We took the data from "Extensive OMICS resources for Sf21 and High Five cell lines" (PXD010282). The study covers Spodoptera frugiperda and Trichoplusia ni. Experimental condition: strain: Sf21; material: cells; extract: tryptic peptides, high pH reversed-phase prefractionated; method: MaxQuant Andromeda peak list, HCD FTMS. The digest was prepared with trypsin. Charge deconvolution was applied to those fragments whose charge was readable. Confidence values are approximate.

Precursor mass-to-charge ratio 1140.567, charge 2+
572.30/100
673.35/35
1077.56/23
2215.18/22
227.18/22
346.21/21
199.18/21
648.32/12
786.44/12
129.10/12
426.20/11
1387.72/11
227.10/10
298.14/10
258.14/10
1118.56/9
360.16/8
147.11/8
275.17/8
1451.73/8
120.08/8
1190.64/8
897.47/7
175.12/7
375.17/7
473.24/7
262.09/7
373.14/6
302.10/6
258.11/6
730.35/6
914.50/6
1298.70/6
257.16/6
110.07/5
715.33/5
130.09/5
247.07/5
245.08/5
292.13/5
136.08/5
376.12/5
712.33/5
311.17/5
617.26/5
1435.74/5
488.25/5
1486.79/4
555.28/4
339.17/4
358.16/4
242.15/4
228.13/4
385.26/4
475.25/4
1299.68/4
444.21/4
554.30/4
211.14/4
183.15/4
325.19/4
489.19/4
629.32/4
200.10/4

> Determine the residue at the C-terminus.
Lysine (K).

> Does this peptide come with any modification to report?
Yes, report oxidation on M10.

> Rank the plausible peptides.
LLMDEGAVNM[Oxidation]IYQLTPEAQK, probability 99%

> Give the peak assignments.
* 129.10 = y1-H2O
* 130.09 = y1-NH3
* 136.08 = immonium Y
* 147.11 = y1
* 199.18 = a2
* 200.10 = internal AQ
* 227.10 = internal PE
* 227.18 = b2
* 228.13 = internal GAV
* 242.15 = internal QL
* 245.08 = internal DE
* 247.07 = internal MD
* 257.16 = y2-H2O
* 258.11 = internal EGA
* 258.14 = y2-NH3
* 262.09 = internal NM[Oxidation]
* 275.17 = y2
* 292.13 = internal YQ
* 298.14 = internal PEA
* 302.10 = internal DEG
* 346.21 = y3
* 360.16 = internal LMD
* 373.14 = internal DEGA
* 375.17 = internal NM[Oxidation]I
* 376.12 = internal MDE
* 426.20 = internal PEAQ
* 473.24 = b4
* 475.25 = y4
* 554.30 = y5-H2O
* 555.28 = y5-NH3
* 572.30 = y5
* 673.35 = y6
* 712.33 = b7-H2O
* 730.35 = b7
* 786.44 = y7
* 897.47 = y8-NH3
* 914.50 = y8
* 1077.56 = y9
* 1190.64 = y10
* 1387.72 = y12-CH4SO
* 1451.73 = y12
* 1486.79 = y13-CH4SO

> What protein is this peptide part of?
Chromodomain Y-like protein (LOC118281732, A0A9R0DKR2, Spodoptera frugiperda), residues 474 to 493; it is shared, with other genes numbering 1.

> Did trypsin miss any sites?
No missed sites.